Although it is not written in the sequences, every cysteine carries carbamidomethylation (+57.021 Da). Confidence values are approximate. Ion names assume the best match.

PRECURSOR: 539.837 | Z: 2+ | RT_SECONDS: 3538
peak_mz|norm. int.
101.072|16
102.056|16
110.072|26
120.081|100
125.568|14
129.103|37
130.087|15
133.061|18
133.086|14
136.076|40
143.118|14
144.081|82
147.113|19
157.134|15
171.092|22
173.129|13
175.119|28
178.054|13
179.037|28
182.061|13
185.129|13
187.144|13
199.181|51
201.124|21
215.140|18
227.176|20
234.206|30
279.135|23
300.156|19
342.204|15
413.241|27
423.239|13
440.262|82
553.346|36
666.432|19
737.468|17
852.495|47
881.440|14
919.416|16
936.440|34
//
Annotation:
y1: 175.119
a2: 199.181
b2: 227.176
internal-LDA: 300.156
b3: 342.204
b4: 413.241
y4-17: 423.239
y4: 440.262
y5: 553.346
y6: 666.432
y7: 737.468
y8: 852.495
Possible peptides:
1. ILDALLPPAR - 0.99
Chemical formula: C50H87N13O13
Explained intensity: 35%
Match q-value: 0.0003

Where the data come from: Proteins were proteolysed with trypsin. Acquisition: HCD on Q Exactive.